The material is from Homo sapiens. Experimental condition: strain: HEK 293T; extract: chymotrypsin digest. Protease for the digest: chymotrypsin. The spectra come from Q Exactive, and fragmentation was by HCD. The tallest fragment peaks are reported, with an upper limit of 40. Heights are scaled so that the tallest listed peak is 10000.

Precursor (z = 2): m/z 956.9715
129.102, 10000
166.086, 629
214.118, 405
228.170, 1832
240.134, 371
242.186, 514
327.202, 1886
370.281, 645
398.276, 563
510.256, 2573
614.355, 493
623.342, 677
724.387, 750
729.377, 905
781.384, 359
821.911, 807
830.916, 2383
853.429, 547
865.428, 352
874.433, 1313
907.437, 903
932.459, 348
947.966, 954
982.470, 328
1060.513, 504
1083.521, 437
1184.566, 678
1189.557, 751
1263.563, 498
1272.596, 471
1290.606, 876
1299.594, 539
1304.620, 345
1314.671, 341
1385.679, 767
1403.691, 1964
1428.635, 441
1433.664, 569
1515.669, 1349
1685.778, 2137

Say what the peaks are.
y1 +F 166.09, y4 +KES 510.26, y5 +L 623.34, y6 +T 724.39, y7 +E 853.43, y8 +E 982.47, y9 +T 1083.52, y10 +T 1184.57, y11 +D 1299.59, y12 +E 1428.64, y13 +S 1515.67, y15 +GL 1685.78, y16 2+ +K 907.44, b2 +VK 228.17, b4 +GL 398.28, b6 +SE 614.36, b7 +D 729.38, b10 +TTE 1060.51, b11 +E 1189.56, b12 +T 1290.61, b13 +L 1403.69, b15 2+ +KE 830.92, b16 2+ +S 874.43, b12-H2O 1272.60, b13-H2O 1385.68, b15-H2O 2+ 821.91, b16-H2O 2+ 865.43, a4 370.28, parent-H2O 2+ 947.97, LK internal 242.19

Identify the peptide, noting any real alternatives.
VKGLSEDTTEETLKESF [very strong]

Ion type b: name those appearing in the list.
b2, b4, b6, b7, b10, b11, b12, b13, b15 and b16.